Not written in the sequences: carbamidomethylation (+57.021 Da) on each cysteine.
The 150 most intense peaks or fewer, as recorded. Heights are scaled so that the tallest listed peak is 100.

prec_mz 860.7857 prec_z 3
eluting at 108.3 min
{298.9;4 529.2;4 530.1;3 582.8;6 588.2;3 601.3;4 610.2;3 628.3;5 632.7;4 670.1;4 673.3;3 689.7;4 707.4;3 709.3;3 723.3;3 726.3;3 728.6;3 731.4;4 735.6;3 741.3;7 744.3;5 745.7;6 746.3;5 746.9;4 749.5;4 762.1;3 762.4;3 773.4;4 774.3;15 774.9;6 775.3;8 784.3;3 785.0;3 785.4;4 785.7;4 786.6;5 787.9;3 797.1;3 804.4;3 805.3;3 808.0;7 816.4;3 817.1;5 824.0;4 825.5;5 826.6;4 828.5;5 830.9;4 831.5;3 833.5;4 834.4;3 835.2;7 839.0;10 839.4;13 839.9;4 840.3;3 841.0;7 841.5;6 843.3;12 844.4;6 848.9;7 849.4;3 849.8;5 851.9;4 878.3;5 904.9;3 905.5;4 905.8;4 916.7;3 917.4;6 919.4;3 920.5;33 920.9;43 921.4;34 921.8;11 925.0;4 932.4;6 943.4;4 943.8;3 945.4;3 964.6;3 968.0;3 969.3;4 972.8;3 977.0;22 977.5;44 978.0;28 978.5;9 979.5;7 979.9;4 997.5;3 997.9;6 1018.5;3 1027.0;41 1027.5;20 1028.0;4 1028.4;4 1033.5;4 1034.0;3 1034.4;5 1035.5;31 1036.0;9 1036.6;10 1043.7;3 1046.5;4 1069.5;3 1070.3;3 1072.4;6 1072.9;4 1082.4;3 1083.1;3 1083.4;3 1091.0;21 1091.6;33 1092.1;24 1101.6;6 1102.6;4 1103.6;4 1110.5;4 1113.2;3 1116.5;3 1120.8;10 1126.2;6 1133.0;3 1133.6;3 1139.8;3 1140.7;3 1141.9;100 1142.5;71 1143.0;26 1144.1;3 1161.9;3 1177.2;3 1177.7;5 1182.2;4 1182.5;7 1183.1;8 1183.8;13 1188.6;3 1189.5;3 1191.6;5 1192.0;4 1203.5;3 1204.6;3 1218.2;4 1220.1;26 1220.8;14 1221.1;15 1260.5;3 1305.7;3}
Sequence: AAGVTEVIYEGINVGDKDFSALIAK (secure)
Mods: none
Formula: C116H186N28O38
Calculated mass: 2579.3483 Da
Precursor mass error: -5.0 ppm
Share of listed intensity explained: 25%
Cleavages seen: 9 of 24
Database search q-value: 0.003
Order not shown by the fragments: G3-V4, G11-D18, F19-K25
Peak annotations:
* 529.2 = b6
* 628.3 = b7
* 741.3 = b8
* 749.5 = y7
* 774.3 = y15^2+
* 839.4 = y16^2+
* 920.9 = y17^2+
* 977.0 = y18^2+
* 1027.0 = y19^2+
* 1091.6 = y20^2+
* 1141.9 = y21^2+
* 1220.1 = y23^2+

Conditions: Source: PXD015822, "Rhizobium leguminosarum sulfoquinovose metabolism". The sample was sourced from Rhizobium cf. leguminosarum. Conditions of this sample: material: whole cell lysate; treatment: sulfoquinovose. Digest: trypsin. Instrument: LTQ Orbitrap Elite, CID. Fragment masses are of low resolution, good to about 0.5 m/z.